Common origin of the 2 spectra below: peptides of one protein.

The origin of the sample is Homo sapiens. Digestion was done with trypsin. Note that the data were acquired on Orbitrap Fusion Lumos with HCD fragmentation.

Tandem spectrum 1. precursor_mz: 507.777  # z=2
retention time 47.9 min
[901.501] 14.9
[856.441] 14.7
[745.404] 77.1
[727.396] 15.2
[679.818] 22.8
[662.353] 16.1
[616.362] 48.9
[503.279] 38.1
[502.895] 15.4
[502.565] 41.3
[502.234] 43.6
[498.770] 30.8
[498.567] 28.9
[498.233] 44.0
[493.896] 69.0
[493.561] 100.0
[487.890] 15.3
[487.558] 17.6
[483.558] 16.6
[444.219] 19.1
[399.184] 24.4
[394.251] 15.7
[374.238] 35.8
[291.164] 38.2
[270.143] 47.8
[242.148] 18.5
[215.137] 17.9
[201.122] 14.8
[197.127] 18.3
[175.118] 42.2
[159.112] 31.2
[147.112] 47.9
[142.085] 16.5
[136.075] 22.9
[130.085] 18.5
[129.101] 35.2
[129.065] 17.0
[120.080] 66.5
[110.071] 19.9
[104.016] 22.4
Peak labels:
mz,ion
745.404,y7
616.362,y6
147.112,y1
270.143,b2
503.279,y5
374.238,y4
129.101,y1-H2O
498.770,p-H2O(2+)
399.184,b3
242.148,a2
130.085,y1-NH3
142.085,b1
727.396,y7-H2O
856.441,y8-NH3
Candidate peptides:
#1 [+27.9949]-LQELEGAVK | 90%

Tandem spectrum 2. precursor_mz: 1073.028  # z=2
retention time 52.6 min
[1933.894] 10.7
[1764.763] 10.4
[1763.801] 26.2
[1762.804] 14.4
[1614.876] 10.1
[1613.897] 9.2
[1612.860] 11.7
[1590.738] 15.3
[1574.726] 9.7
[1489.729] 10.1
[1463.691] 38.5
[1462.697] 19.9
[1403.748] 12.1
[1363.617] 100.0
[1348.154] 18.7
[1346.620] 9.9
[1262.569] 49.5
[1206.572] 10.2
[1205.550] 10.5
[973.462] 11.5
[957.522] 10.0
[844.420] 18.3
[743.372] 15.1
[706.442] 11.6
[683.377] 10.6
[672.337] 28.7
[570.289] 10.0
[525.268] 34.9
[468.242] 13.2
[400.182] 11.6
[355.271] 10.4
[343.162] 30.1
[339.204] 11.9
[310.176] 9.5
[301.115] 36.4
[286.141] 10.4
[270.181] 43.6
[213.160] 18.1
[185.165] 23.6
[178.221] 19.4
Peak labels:
mz,ion
1363.617,y13
1262.569,y12
270.181,b3
301.115,int D[+57.0215]Q
525.268,y5
343.162,int GLD[+57.0215]
672.337,y6
1763.801,y16 isotope
185.165,a2
1462.697,y14
844.420,y8
213.160,b2
1590.738,y15
743.372,y7
1762.804,y16
468.242,y4
400.182,int D[+57.0215]QV
973.462,y9
683.377,b6
1205.550,y11
286.141,int LD[+57.0215]
310.176,y2
Candidate peptides:
#1 IVGLD[+57.0215]QVTGMTETAFGSAYK | 90%

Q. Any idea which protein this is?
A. Myosin-10 (MYH10, P35580).